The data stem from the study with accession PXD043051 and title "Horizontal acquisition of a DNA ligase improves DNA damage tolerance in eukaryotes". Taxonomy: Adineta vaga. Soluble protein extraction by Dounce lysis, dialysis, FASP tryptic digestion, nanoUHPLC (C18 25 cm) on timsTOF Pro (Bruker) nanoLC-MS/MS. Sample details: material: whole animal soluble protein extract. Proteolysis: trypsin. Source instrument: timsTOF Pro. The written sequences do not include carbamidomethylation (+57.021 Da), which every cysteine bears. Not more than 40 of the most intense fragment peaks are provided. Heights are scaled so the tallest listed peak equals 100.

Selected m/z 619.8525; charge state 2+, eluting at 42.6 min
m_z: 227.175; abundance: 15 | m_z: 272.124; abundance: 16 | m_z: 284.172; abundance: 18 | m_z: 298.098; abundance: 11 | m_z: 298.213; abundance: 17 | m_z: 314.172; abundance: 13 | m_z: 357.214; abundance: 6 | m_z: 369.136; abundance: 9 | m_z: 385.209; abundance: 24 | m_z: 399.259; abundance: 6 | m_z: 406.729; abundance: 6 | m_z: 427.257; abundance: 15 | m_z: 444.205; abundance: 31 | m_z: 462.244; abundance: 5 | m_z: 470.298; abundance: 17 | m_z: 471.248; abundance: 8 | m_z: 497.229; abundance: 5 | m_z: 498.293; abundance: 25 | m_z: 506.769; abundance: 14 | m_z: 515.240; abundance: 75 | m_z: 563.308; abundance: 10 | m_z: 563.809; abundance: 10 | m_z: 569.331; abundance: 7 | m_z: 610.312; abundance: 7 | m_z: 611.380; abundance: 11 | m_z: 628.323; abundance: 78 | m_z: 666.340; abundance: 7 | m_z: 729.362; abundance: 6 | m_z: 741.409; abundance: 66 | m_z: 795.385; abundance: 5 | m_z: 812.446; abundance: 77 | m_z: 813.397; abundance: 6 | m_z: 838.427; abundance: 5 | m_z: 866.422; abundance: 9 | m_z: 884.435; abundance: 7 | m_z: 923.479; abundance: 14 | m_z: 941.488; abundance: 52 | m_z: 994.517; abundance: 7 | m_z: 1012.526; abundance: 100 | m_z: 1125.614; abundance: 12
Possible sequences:
- LLAEALIACHK (99%)
PTMs: only the fixed ones
Calculated monoisotopic mass: 1237.6853 Da
Intensity explained: 92%
Bond coverage: 9 of 10
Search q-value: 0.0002
Stretches of unproven order: H10-K11
Assigned peaks: [(284.172, "y2+ +HK"), (444.205, "y3+ +C"), (515.240, "y4+ +A"), (628.323, "y5+ +I"), (741.409, "y6+ +L"), (812.446, "y7+ +A"), (406.729, "y7++"), (941.488, "y8+ +E"), (471.248, "y8++"), (1012.526, "y9+ +A"), (506.769, "y9++"), (1125.614, "y10+ +L"), (563.308, "y10++"), (227.175, "b2+ +LL"), (298.213, "b3+ +A"), (427.257, "b4+ +E"), (498.293, "b5+ +A"), (611.380, "b6+ +L"), (497.229, "y4-H2O+"), (923.479, "y8-H2O+"), (462.244, "y8-H2O++"), (994.517, "y9-H2O+"), (399.259, "a4+"), (470.298, "a5+"), (272.124, "internal-AEA"), (298.098, "internal-CH"), (314.172, "internal-LAE"), (369.136, "internal-ACH"), (385.209, "internal-LAEA"), (563.809, "y10++ iso1")]